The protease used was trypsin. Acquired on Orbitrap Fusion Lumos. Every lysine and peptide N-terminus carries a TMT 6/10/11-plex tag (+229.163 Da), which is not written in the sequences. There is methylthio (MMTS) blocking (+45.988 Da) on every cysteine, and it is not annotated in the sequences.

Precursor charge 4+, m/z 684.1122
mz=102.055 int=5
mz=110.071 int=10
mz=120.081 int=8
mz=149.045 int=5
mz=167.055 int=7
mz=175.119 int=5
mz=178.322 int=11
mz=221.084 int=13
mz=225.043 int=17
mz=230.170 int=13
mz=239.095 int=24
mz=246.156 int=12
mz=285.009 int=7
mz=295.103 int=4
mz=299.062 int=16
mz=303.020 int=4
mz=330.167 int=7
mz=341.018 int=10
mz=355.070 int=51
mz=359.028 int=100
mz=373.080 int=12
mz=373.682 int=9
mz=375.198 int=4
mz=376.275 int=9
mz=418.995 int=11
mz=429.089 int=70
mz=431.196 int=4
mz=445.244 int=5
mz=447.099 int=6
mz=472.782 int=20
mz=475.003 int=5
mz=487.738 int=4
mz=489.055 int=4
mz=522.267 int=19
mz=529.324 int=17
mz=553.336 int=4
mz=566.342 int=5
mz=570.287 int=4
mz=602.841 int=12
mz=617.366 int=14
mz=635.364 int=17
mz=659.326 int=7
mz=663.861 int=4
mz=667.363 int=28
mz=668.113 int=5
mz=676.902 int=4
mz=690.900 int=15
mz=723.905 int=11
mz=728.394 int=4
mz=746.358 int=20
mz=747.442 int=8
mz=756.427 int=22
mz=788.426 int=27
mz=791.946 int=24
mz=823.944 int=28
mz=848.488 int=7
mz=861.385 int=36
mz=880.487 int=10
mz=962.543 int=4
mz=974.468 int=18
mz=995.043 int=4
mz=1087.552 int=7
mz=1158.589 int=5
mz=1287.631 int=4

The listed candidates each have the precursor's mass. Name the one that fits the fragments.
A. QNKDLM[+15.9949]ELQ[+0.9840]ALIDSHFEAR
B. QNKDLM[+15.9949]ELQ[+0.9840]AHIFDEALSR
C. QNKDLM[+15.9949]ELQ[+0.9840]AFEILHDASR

QNKDLM[+15.9949]ELQ[+0.9840]ALIDSHFEAR, labeled A. Matched b and y ions by option: 23 for A, 11 for B and 11 for C.

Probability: 99%
Fragment annotation: 102.055 Imm-E; 110.071 Imm-H; 120.081 Imm-F; 175.119 y1+; 230.170 intact tag; 246.156 y2+; 330.167 y5++; 373.682 y6++; 375.198 y3+; 431.196 y7++; 472.782 b4++; 487.738 y8++; 522.267 y4+; 529.324 b5++; 602.841 b6++; 659.326 y5+; 667.363 b7++; 668.113 p-CH4SO++++; 723.905 b8++; 746.358 y6+; 788.426 b9++; 823.944 b10++; 861.385 y7+; 880.487 b11++; 974.468 y8+; 1087.552 y9+; 1158.589 y10+; 1287.631 y11+